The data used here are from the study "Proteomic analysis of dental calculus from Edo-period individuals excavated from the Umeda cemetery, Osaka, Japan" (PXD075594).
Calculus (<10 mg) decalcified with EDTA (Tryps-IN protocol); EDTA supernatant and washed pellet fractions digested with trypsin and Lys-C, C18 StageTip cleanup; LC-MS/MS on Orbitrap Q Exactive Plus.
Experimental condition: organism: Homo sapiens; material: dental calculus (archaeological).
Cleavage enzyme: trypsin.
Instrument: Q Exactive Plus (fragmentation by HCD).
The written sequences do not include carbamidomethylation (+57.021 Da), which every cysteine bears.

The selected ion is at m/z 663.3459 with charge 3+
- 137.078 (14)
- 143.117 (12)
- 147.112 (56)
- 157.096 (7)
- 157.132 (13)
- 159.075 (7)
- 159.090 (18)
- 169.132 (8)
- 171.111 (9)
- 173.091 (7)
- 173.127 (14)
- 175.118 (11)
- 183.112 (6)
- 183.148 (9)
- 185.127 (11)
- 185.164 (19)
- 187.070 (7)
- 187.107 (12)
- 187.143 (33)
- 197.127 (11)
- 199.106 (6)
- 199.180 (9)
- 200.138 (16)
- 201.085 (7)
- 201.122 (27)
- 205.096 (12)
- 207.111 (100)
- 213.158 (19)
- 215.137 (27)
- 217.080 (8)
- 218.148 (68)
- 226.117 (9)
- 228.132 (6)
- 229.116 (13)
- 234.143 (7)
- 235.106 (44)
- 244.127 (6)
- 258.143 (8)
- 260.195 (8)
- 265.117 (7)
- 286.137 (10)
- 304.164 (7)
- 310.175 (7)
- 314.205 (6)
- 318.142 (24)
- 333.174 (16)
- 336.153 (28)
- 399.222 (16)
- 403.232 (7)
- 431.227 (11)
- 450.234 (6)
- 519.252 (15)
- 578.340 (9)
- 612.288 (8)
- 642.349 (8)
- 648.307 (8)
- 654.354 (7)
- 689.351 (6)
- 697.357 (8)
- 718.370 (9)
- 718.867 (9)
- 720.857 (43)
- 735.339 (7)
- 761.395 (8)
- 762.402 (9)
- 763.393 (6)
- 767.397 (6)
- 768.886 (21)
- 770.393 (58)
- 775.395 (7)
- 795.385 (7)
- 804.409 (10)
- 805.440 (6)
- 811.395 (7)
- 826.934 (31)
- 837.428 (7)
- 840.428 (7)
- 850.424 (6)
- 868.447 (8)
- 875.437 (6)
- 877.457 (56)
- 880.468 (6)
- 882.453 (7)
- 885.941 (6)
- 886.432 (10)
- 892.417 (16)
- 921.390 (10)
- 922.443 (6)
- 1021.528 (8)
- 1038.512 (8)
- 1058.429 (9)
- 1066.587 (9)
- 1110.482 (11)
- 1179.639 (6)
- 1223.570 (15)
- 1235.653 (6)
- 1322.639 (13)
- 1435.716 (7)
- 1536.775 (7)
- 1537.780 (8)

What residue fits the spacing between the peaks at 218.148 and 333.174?
Measured gap 115.026 versus residue mass 115.027: a match to asparagine (N) with deamidation.

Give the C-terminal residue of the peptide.
Lysine, i.e. K.

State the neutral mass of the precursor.
Evaluating 3 × (m/z − 1.00728) gives 1987.016 Da.

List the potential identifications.
AYTLVLLRHGESEWN(deam)AK
Probability correct: 99%
Lower-ranked matches: nothing close

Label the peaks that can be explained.
y1 at 147.11, y2 at 218.15, y3 at 333.17, y4 at 519.25, y8 at 921.39, y12 2+ at 720.86, y13 2+ at 770.39, y14 2+ at 826.93, y15 2+ at 877.46, b2 at 235.11, b3 at 336.15, b15 2+ at 885.94, y2-H2O at 200.14, y2-NH3 at 201.12, y13-H2O 2+ at 761.40, y15-H2O 2+ at 868.45, b3-H2O at 318.14, b4-H2O at 431.23, a2 at 207.11, internal GE-CO at 159.08, internal LV-CO at 185.16, internal GE at 187.07, internal TL-CO at 187.14, internal TL-H2O at 197.13, internal LV at 213.16, internal TL at 215.14, internal ES at 217.08, internal YT at 265.12, internal TLV at 314.21, immonium W at 159.09

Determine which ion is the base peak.
The m/z 207.111 peak is a2, meaning the first 2 residues (AY), charge 1+, minus CO.